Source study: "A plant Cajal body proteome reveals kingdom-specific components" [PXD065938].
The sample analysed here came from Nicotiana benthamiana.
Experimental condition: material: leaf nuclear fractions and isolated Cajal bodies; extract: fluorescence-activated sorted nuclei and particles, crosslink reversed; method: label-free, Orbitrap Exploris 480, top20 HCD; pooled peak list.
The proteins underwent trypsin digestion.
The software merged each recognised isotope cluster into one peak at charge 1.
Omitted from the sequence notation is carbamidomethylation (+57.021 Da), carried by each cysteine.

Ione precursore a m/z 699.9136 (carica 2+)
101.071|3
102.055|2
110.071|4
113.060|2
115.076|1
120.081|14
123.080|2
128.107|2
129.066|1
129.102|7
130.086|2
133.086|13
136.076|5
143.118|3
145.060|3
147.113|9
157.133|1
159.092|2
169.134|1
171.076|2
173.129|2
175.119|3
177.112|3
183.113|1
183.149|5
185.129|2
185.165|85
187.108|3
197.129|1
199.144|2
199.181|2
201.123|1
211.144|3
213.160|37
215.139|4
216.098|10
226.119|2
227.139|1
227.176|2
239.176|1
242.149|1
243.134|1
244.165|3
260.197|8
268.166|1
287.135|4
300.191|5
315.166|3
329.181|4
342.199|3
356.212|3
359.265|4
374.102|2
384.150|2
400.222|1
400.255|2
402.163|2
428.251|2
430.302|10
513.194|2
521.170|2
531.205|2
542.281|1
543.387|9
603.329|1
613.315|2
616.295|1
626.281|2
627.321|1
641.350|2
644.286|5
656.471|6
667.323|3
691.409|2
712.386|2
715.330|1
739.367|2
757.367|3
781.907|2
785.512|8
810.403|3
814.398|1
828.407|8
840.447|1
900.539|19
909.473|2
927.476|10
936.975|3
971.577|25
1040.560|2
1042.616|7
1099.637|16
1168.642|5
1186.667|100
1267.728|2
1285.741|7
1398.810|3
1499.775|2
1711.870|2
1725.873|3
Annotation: 147.11 = y1 +K; 260.20 = y2 +L; 359.27 = y3 +V; 430.30 = y4 +A; 543.39 = y5 +L; 656.47 = y6 +I; 785.51 = y7 +E; 900.54 = y8 +D; 971.58 = y9 +A; 1042.62 = y10 +A; 1099.64 = y11 +G; 1186.67 = y12 +S; 1285.74 = y13 +V; 213.16 = b2 +IV; 300.19 = b3 +S; 428.25 = b5 +GA; 1040.56 = b11; 129.10 = y1-H2O; 130.09 = y1-NH3; 1267.73 = y13-H2O; 185.17 = a2; 400.26 = a5; 101.07 = GA-CO internal; 129.07 = GA internal; 145.06 = SG internal; 157.13 = LA-CO internal; 185.13 = LA internal; 187.11 = VS internal; 199.18 = IL-CO internal; 215.14 = EI-CO internal; 216.10 = SGA internal; 227.18 = IL internal; 243.13 = EI internal; 287.14 = SGAA internal; 315.17 = VSGA internal; 102.06 = Imm-E
Candidate peptides: {"IVSGAADEILAVLK": "99%"}
Modified residues: none
Matched intensity: 70%
Bond coverage: 13 of 13
Precursor neutral mass: 1397.813 Da
Peptide ends: one end was not made by the enzyme
Residues the ladder does not order: none